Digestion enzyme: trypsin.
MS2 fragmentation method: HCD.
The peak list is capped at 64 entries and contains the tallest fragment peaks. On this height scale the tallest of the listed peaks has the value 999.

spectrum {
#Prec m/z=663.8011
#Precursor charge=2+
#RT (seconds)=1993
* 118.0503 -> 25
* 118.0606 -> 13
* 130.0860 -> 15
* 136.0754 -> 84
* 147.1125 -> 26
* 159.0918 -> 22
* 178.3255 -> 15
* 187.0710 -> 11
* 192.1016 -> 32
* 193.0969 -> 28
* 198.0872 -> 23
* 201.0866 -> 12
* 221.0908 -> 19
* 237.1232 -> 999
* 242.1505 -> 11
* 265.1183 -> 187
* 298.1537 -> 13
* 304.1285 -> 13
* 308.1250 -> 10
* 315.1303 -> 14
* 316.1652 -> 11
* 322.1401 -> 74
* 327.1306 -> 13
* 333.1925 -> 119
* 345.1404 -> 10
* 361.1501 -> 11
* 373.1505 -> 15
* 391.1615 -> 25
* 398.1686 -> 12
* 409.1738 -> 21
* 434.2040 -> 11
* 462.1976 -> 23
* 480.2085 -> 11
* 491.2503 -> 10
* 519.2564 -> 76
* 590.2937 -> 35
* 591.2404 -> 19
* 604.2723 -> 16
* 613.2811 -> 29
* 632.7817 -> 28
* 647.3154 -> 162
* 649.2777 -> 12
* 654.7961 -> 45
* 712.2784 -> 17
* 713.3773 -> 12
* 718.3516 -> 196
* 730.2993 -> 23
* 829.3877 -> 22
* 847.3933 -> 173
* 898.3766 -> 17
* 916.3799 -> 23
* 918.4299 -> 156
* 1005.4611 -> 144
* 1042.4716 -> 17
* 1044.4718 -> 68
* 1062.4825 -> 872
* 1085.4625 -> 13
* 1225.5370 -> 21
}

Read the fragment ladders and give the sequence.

A neutral mass of 1325.588 Da follows from the precursor at m/z 663.8011 with charge 2+.

The y-ion series, read from the C-terminus, with a start of 19.018 (water plus a proton):
y1 147.1125: +128.0947 = K
y2 333.1925: +186.0800 = W
y? 519.2564: +186.0639 = a gap, perhaps W, or A + D, or E + G
y? 590.2937: +71.0373 = A
y? 647.3154: +57.0217 = G
y? 718.3516: +71.0362 = A
y? 847.3933: +129.0417 = E
y? 918.4299: +71.0366 = A
y? 1005.4611: +87.0312 = S
y? 1062.4825: +57.0214 = G
Gap between the last y ion and the whole peptide (MH+): 264.11 = a gap, perhaps T + Y

b series, N-terminal end first, starting from the mass of a proton (1.007):
b2 265.1183: +264.1110 = a gap, perhaps T + Y
b3 322.1401: +57.0218 = G
b4 409.1738: +87.0337 = S
b5 480.2085: +71.0347 = A

That gives [264.1110 Da]GSAEAGA[186.0639 Da]WK; these steps do not settle the rest.

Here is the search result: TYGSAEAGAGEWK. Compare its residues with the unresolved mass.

- TY: calculated 264.111, observed 264.1110
- GE: calculated 186.064, observed 186.0639
Whole peptide: calculated 1325.589 Da, measured 1325.588.

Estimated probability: 99%
Fragment ions:
* 147.1125 = y1
* 333.1925 = y2
* 519.2564 = y4
* 590.2937 = y5
* 647.3154 = y6
* 718.3516 = y7
* 847.3933 = y8
* 918.4299 = y9
* 1005.4611 = y10
* 1062.4825 = y11
* 613.2811 = y12 2+
* 265.1183 = b2
* 322.1401 = b3
* 409.1738 = b4
* 480.2085 = b5
* 130.0860 = y1-NH3
* 316.1652 = y2-NH3
* 829.3877 = y8-H2O
* 1044.4718 = y11-H2O
* 604.2723 = y12-H2O 2+
* 304.1285 = b3-H2O
* 391.1615 = b4-H2O
* 462.1976 = b5-H2O
* 591.2404 = b6-H2O
* 237.1232 = a2
* 654.7961 = precursor-H2O 2+
* 187.0710 = internal GE
* 193.0969 = internal YG-CO
* 201.0866 = internal AE
* 221.0908 = internal YG
* 308.1250 = internal YGS
* 315.1303 = internal GAGE
* 345.1404 = internal GSAE
* 373.1505 = internal GEW
* 136.0754 = immonium Y
* 159.0918 = immonium W